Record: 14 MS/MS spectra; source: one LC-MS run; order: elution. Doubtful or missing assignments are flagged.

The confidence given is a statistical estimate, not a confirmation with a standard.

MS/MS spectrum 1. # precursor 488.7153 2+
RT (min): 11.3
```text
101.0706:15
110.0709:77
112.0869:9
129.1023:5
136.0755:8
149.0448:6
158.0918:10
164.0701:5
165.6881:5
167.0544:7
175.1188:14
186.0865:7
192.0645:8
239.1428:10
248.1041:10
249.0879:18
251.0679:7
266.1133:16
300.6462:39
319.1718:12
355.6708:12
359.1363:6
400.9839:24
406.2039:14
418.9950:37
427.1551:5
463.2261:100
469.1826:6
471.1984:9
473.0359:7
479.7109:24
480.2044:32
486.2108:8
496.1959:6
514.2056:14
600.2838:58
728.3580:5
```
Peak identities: 175.1188 [y1], 319.1718 [y3], 406.2039 [y4], 463.2261 [y5], 600.2838 [y6], 300.6462 [y6^2], 192.0645 [b1], 249.0879 [b2], 514.2056 [b4], 158.0918 [y1-NH3], 355.6708 [y7-H2O^2], 359.1363 [b3-H2O], 496.1959 [b4-H2O], 164.0701 [a1], 486.2108 [a4], 479.7109 [p-H2O^2], 480.2044 [p-NH3^2], 186.0865 [internal-GQ], 101.0706 [imm Q], 110.0709 [imm H], 112.0869 [imm R-NH3], 136.0755 [imm Y]
Rank 1: [+27.9949]-YGQHGSGSR
Estimated confidence: strong

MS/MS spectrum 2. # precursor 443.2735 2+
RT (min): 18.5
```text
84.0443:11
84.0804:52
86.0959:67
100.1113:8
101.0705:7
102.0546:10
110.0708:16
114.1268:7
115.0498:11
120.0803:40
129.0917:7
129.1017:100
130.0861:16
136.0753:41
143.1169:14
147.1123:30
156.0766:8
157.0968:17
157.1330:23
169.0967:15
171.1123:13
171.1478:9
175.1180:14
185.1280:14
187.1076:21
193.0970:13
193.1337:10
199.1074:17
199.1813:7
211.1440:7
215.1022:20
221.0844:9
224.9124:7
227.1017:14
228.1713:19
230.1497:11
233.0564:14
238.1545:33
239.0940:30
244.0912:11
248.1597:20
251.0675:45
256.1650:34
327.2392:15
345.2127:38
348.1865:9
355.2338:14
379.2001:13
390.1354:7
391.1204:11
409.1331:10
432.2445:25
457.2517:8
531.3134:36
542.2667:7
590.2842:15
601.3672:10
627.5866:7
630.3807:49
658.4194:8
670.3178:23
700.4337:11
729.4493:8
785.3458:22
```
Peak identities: 147.1123 [y1], 248.1597 [y2], 345.2127 [y3], 432.2445 [y4], 531.3134 [y5], 630.3807 [y6], 729.4493 [y7], 157.0968 [b1], 256.1650 [b2], 355.2338 [b3], 130.0861 [y1-NH3], 230.1497 [y2-H2O], 238.1545 [b2-H2O], 129.1017 [a1], 228.1713 [a2], 327.2392 [a3], 84.0804 [imm K-NH3]
Rank 1: [+27.9949]-KVVVSPTK
Estimated confidence: moderate
Also possible: K[+27.9949]VVVSPTK (very weak)
The peaks do not settle the modification site.

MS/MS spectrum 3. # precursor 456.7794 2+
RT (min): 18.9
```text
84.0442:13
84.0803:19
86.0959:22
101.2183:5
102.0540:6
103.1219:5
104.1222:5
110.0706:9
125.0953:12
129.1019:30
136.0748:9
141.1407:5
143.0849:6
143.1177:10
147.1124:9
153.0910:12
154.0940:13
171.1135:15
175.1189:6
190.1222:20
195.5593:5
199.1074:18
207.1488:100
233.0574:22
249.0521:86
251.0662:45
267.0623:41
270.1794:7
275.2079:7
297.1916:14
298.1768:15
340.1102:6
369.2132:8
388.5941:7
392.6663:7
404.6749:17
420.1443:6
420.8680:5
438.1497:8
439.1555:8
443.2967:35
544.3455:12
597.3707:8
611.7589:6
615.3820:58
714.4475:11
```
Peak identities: 147.1124 [y1], 275.2079 [y2], 443.2967 [y4], 544.3455 [y5], 615.3820 [y6], 714.4475 [y7], 199.1074 [b2], 298.1768 [b3], 369.2132 [b4], 129.1019 [y1-H2O], 597.3707 [y6-H2O], 171.1135 [a2], 270.1794 [a3], 297.1916 [internal-PAK], 84.0803 [imm K-NH3]
Rank 1: [+27.9949]-VAVATPAKK
Estimated confidence: strong

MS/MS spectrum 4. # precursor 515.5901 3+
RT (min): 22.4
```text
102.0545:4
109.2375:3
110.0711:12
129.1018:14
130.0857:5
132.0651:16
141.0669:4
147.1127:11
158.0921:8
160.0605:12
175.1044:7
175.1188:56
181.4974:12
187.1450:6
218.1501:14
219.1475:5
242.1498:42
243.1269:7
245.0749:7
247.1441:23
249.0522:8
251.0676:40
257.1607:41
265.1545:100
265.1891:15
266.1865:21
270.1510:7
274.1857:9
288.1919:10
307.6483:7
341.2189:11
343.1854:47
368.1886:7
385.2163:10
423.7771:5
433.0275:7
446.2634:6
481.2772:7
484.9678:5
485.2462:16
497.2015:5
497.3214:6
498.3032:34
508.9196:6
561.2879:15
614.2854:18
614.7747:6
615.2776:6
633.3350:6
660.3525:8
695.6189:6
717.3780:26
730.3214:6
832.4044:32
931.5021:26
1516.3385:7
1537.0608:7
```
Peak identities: 147.1127 [y1], 218.1501 [y2], 446.2634 [y4], 561.2879 [y5], 660.3525 [y6], 717.3780 [y7], 832.4044 [y8], 485.2462 [b4], 243.1269 [b4^2], 614.2854 [b5], 307.6483 [b5^2], 614.7747 [b11^2], 129.1018 [y1-H2O], 130.0857 [y1-NH3], 102.0545 [imm E], 615.2776 [b11^2 iso1]
Rank 1: [+27.9949]-RKGDEVDGVDEVAK
Estimated confidence: moderate

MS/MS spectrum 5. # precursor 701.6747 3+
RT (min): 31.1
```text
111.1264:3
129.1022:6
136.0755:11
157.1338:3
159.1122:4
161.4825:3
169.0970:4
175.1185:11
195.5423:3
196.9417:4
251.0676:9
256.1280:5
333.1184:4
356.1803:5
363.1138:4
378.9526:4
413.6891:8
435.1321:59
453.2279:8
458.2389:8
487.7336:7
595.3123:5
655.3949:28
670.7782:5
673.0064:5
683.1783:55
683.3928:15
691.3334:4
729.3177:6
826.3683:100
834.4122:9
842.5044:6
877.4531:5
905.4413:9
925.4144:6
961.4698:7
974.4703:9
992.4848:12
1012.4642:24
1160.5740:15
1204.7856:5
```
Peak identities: 175.1185 [y1], 458.2389 [y4], 729.3177 [y7], 826.3683 [y8], 413.6891 [y8^2], 1012.4642 [y10], 834.4122 [b7], 905.4413 [b8], 453.2279 [b8^2], 992.4848 [b9], 974.4703 [b9-H2O], 487.7336 [b9-H2O^2], 1160.5740 [b11-H2O], 157.1338 [a2], 877.4531 [a8], 136.0755 [imm Y]
Rank 1: ALRTDYNASVSVPD[-18.0106]SSGPER
Estimated confidence: very weak

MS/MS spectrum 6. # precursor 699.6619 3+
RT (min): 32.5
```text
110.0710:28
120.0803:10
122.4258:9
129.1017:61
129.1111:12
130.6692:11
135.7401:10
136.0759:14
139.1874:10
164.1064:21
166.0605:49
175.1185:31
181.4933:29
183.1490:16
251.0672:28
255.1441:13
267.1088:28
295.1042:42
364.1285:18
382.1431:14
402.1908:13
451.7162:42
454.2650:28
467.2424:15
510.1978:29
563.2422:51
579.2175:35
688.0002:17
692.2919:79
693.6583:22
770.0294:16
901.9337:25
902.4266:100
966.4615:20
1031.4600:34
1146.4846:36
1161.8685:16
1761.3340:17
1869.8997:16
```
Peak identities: 175.1185 [y1], 563.2422 [y5], 692.2919 [y6], 902.4266 [y8], 451.7162 [y8^2], 1031.4600 [y9], 1146.4846 [y10], 901.9337 [y17^2], 966.4615 [y18^2], 166.0605 [b1], 295.1042 [b2], 382.1431 [b3], 510.1978 [b5], 364.1285 [b3-H2O], 579.2175 [b6-H2O], 467.2424 [b9-H2O^2], 267.1088 [a2], 693.6583 [p-H2O^3], 110.0710 [imm H]
Rank 1: [+27.9949]-HESGASIKIDEPLEGSEDR
Estimated confidence: strong

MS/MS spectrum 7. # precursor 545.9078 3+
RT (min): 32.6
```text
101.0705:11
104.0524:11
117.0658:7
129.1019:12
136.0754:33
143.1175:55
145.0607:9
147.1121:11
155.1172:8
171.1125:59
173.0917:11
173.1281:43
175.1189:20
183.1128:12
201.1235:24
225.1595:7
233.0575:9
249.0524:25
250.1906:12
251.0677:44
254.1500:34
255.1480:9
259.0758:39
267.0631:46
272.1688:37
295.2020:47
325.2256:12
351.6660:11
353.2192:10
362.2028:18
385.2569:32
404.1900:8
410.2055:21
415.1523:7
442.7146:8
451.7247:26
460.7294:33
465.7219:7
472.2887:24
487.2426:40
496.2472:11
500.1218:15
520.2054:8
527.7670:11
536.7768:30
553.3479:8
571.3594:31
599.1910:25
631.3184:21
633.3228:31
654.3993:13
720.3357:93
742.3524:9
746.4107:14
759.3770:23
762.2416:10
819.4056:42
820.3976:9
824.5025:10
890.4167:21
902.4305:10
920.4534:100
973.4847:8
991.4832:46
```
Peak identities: 147.1121 [y1], 362.2028 [y3], 633.3228 [y6], 746.4107 [y7], 145.0607 [b2], 500.1218 [b5], 599.1910 [b6], 762.2416 [b7], 129.1019 [y1-H2O], 173.0917 [y3-NH3^2], 117.0658 [a2], 101.0705 [imm Q], 136.0754 [imm Y]
Rank 1: SGDSEVYQLGDVSQK with an aluminium ion in place of three protons (+23.958 Da) (unlocalised)
Estimated confidence: weak

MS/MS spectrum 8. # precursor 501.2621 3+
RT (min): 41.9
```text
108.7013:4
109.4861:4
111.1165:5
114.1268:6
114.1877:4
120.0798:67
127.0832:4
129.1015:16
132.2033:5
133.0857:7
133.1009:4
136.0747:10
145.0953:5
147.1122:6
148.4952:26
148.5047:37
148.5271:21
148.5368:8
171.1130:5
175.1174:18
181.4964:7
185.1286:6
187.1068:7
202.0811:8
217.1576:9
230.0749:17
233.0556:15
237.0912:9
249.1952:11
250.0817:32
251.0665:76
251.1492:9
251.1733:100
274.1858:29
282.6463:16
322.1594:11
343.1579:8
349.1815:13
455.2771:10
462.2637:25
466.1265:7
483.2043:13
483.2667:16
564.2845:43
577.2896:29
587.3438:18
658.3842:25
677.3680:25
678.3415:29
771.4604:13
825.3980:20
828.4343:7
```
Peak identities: 175.1174 [y1], 349.1815 [y3], 462.2637 [y4], 577.2896 [y5], 678.3415 [y6], 825.3980 [y7], 322.1594 [b2], 564.2845 [b4], 282.6463 [b4^2], 677.3680 [b5], 120.0798 [imm F]
Rank 1: [+27.9949]-RHIEIFTDLSSR
Estimated confidence: strong

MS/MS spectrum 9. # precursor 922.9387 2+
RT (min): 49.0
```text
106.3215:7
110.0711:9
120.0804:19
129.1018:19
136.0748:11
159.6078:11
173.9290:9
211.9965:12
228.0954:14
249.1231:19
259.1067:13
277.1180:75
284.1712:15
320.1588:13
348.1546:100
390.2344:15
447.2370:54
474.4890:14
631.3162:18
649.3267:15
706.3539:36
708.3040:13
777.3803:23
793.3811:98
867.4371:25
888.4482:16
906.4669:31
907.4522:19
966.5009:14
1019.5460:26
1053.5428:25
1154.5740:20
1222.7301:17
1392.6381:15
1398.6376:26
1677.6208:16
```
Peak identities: 284.1712 [y2], 447.2370 [y3], 867.4371 [y7], 966.5009 [y8], 1053.5428 [y9], 1154.5740 [y10], 277.1180 [b2], 348.1546 [b3], 1398.6376 [b13], 129.1018 [y1-H2O], 706.3539 [y5-NH3], 259.1067 [b2-H2O], 249.1231 [a2], 320.1588 [a3], 110.0711 [imm H], 120.0804 [imm F], 136.0748 [imm Y]
Rank 1: [+27.9949]-TFAVDETSVSGYIYHK
Estimated confidence: moderate
Also possible: T[+27.9949]FAVDETSVSGYIYHK (very weak)
The peaks do not settle the modification site.

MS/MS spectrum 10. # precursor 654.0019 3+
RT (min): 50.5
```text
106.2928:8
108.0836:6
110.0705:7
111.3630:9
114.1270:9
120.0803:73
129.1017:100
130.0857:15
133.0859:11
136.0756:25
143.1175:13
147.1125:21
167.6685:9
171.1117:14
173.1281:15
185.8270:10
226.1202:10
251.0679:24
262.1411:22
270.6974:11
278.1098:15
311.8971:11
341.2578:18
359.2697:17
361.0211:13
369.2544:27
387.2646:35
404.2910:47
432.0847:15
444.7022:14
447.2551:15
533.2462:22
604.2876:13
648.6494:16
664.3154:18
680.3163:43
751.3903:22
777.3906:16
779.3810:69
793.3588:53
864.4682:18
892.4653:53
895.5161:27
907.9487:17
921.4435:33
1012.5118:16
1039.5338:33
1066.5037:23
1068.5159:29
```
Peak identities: 147.1125 [y1], 262.1411 [y2], 664.3154 [y6], 793.3588 [y7], 921.4435 [y8], 1068.5159 [y9], 533.2462 [b5], 680.3163 [b6], 779.3810 [b7], 892.4653 [b8], 1039.5338 [b9], 129.1017 [y1-H2O], 130.0857 [y1-NH3], 751.3903 [a7], 864.4682 [a8], 120.0803 [imm F]
Rank 1: [+27.9949]-SRGFGFVLFKESESVDK
Estimated confidence: weak
Also possible: S[+27.9949]RGFGFVLFKESESVDK (very weak)
The peaks do not settle the modification site.

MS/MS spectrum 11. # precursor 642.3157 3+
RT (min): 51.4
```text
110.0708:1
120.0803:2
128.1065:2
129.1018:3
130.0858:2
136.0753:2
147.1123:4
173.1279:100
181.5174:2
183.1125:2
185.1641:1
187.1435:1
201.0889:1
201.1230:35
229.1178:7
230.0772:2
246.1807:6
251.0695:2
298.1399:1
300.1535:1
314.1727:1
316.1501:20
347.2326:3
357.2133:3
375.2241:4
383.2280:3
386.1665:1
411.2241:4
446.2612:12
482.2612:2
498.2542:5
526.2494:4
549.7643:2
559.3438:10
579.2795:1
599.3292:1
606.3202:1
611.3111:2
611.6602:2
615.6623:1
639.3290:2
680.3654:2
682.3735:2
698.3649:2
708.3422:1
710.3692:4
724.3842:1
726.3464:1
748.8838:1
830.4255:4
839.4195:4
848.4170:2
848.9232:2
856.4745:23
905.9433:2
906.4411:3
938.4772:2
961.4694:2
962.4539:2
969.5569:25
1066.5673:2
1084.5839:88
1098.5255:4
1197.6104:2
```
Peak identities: 830.4255 [y8], 961.4694 [y9], 1098.5255 [y10], 549.7643 [y10^2], 1197.6104 [y11], 748.8838 [y14^2], 848.9232 [y16^2], 906.4411 [y17^2], 229.1178 [b2], 300.1535 [b3], 201.1230 [a2], 110.0708 [imm H]
Rank 1: LDAEN[+0.9840]AIVHMGGQWLGGR
Estimated confidence: moderate

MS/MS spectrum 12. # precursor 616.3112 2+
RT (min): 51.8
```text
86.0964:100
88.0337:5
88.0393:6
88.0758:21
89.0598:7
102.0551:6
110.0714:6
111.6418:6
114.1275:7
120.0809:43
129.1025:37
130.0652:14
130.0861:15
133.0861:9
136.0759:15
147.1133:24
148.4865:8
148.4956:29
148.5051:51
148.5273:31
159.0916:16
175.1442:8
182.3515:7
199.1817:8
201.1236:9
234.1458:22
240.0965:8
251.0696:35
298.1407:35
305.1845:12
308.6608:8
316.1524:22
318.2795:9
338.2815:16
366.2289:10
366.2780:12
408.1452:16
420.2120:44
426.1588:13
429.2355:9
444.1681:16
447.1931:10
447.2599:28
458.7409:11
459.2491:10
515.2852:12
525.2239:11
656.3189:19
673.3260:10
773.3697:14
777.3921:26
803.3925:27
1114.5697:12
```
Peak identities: 147.1133 [y1], 234.1458 [y2], 305.1845 [y3], 444.1681 [y4], 656.3189 [y6], 803.3925 [y7], 458.7409 [y8^2], 515.2852 [y9^2], 316.1524 [b3], 429.2355 [b4], 129.1025 [y1-H2O], 130.0861 [y1-NH3], 426.1588 [y4-H2O], 525.2239 [y5-H2O], 298.1407 [b3-H2O], 88.0393 [a1], 201.1236 [internal-SL], 86.0964 [imm L/I], 120.0809 [imm F]
Rank 1: DSLIFLVDASK with an aluminium ion in place of three protons (+23.958 Da); the site is not settled
Estimated confidence: strong

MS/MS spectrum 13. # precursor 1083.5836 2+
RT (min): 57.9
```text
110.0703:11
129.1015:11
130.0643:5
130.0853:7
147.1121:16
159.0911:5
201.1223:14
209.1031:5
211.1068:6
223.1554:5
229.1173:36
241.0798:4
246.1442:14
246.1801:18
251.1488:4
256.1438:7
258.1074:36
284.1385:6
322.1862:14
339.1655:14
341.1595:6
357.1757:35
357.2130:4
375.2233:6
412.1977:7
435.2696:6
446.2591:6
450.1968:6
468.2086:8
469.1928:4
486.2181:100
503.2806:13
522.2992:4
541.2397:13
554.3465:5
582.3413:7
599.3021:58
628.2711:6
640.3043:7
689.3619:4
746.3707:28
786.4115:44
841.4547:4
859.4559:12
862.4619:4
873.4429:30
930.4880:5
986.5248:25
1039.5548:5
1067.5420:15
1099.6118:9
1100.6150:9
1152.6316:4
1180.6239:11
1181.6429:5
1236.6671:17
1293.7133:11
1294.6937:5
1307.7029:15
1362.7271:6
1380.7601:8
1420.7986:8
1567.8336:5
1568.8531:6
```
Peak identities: 147.1121 [y1], 246.1801 [y2], 375.2233 [y3], 446.2591 [y4], 503.2806 [y5], 689.3619 [y6], 786.4115 [y7], 873.4429 [y8], 986.5248 [y9], 1099.6118 [y10], 1236.6671 [y11], 1307.7029 [y12], 1420.7986 [y13], 229.1173 [b2], 357.1757 [b3], 486.2181 [b4], 599.3021 [b5], 746.3707 [b6], 859.4559 [b7], 930.4880 [b8], 1067.5420 [b9], 1180.6239 [b10], 1293.7133 [b11], 1380.7601 [b12], 129.1015 [y1-H2O], 130.0853 [y1-NH3], 357.2130 [y3-H2O], 211.1068 [b2-H2O], 339.1655 [b3-H2O], 468.2086 [b4-H2O], 469.1928 [b4-NH3], 1362.7271 [b12-H2O], 201.1223 [a2], 1039.5548 [a9], 1152.6316 [a10], 209.1031 [internal-AH], 223.1554 [internal-HI-CO], 251.1488 [internal-HI], 256.1438 [internal-PW-CO], 258.1074 [internal-QE], 284.1385 [internal-PW], 322.1862 [internal-LAH], 341.1595 [internal-PWG], 412.1977 [internal-PWGA], 435.2696 [internal-LAHI], 541.2397 [internal-PWGAE], 640.3043 [internal-PWGAEV], 110.0703 [imm H], 159.0911 [imm W], 1100.6150 [y10 iso1]
Rank 1: [+27.9949]-SLQELFLAHILSPWGAEVK
Estimated confidence: strong

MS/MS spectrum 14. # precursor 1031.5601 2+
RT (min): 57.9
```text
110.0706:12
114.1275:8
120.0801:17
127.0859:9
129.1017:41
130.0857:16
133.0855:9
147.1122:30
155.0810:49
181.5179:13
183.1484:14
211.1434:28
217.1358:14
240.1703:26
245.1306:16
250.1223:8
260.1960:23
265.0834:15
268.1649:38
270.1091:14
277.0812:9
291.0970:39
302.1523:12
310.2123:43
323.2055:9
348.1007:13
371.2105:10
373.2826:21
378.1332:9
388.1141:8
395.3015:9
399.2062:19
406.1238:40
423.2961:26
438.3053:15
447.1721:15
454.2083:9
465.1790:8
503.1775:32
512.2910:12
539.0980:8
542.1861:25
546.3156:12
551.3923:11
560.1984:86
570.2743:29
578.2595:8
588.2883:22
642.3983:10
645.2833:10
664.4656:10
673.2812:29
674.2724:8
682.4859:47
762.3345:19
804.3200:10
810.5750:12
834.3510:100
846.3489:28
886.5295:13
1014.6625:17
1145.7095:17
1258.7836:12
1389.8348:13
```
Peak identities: 147.1122 [y1], 260.1960 [y2], 373.2826 [y3], 682.4859 [y6], 810.5750 [y7], 1014.6625 [y9], 1145.7095 [y10], 1258.7836 [y11], 1389.8348 [y12], 291.0970 [b2], 406.1238 [b3], 503.1775 [b4], 560.1984 [b5], 673.2812 [b6], 804.3200 [b7], 129.1017 [y1-H2O], 130.0857 [y1-NH3], 388.1141 [b3-H2O], 542.1861 [b5-H2O], 378.1332 [a3], 645.2833 [a6], 268.1649 [internal-PGL], 270.1091 [internal-DPG], 302.1523 [internal-GLM], 310.2123 [internal-PLV], 399.2062 [internal-PGLM], 423.2961 [internal-PLVL], 438.3053 [internal-KPLV], 512.2910 [internal-PGLML], 120.0801 [imm F]
Rank 1: [+27.9949]-FDDPGLMLMGFKPLVLLK
Estimated confidence: strong

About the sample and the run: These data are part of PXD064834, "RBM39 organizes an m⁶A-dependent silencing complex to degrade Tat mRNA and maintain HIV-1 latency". The sample originates from Homo sapiens. RNA pull-down with biotinylated probes on streptavidin agarose from J-Lat 10.6 lysates; SDS-PAGE with silver staining; gel bands excised and digested in-gel; LC-MS/MS on an Orbitrap Fusion Lumos. Sample conditions: strain: J-Lat 10.6 (latently HIV-1-infected Jurkat); material: cell lysate; extract: RNA pull-down eluate. For digestion, trypsin was used. MS/MS on Orbitrap Fusion Lumos, fragmentation by HCD.